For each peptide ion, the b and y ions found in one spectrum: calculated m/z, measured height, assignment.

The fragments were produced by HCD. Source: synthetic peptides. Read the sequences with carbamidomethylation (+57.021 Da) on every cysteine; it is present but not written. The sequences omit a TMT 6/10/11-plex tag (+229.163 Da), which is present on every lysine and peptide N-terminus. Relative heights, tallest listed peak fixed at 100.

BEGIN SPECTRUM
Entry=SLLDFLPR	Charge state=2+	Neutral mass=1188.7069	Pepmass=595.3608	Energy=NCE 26
|m/z|intensity|annotation|
|:---|:---|:---|
|175.119|4|y1|
|272.172|6|y2|
|317.202|4|b1|
|385.256|2|y3|
|430.286|3|b2|
|532.324|99|y4|
|543.370|3|b3|
|647.351|3|y5|
|658.397|100|b4|
|760.435|2|y6|
|805.466|7|b5|
|873.519|3|y7|
|918.550|17|b6|
|1015.603|1|b7|
END SPECTRUM

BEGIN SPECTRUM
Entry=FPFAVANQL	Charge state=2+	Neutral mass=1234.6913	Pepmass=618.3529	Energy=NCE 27
|m/z|intensity|annotation|
|:---|:---|:---|
|132.102|2|y1|
|260.160|17|y2|
|374.203|12|y3|
|377.239|18|b1|
|621.360|15|b3|
|692.397|100|b4|
|791.465|99|b5|
|859.467|1|y8|
|862.502|58|b6|
|976.545|26|b7|
|1104.604|2|b8|
END SPECTRUM

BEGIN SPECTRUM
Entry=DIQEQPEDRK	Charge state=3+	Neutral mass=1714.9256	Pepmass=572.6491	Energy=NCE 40
|m/z|intensity|annotation|
|:---|:---|:---|
|266.692|80|y2^2|
|324.206|47|y3^2|
|345.197|90|b1|
|376.276|62|y1|
|437.253|22|y5^2|
|458.281|62|b2|
|501.283|44|y6^2|
|532.377|19|y2|
|565.804|10|y7^2|
|586.340|92|b3|
|629.833|18|y8^2|
|686.375|59|y9^2|
|715.382|100|b4|
|843.441|51|b5|
|873.499|30|y5|
|1001.558|10|y6|
|1069.536|15|b7|
|1130.600|13|y7|
|1184.563|17|b8|
END SPECTRUM

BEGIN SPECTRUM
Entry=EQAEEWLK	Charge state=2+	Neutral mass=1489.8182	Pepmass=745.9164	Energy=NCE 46
|m/z|intensity|annotation|
|:---|:---|:---|
|359.213|100|b1|
|376.276|48|y1|
|487.271|92|b2|
|489.360|29|y2|
|558.308|49|b3|
|675.439|11|y3|
|687.351|72|b4|
|804.482|5|y4|
|816.394|49|b5|
|933.524|2|y5|
|1002.473|5|b6|
END SPECTRUM

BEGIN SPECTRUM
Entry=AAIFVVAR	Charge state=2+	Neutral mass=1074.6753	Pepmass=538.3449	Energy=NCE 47
|m/z|intensity|annotation|
|:---|:---|:---|
|175.119|90|y1|
|246.156|14|y2|
|301.207|37|b1|
|345.224|7|y3|
|372.244|64|b2|
|444.293|7|y4|
|485.328|100|b3|
|591.361|9|y5|
|632.397|91|b4|
|704.445|5|y6|
|731.465|23|b5|
|775.482|7|y7|
|830.534|2|b6|
END SPECTRUM

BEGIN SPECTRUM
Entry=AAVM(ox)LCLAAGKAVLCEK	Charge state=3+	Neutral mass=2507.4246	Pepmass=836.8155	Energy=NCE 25
|m/z|intensity|annotation|
|:---|:---|:---|
|301.207|8|b1|
|372.244|6|b2|
|376.276|17|y1|
|471.313|7|b3|
|505.318|6|y2|
|653.402|3|y7^2|
|665.349|9|y3|
|681.913|13|y8^2|
|717.431|8|y9^2|
|731.432|4|b5|
|752.950|5|y10^2|
|778.433|16|y4|
|780.954|14|b11^2|
|809.492|6|y11^2|
|816.472|100|b12^2|
|866.007|19|b13^2|
|877.501|9|y5|
|946.049|8|y13^2|
|948.539|13|y6|
|1004.547|4|b7|
|1019.567|9|y14^2|
|1067.085|15|b16^2|
|1069.101|4|y15^2|
|1104.620|9|y16^2|
|1146.621|6|b9|
|1362.818|4|y8|
END SPECTRUM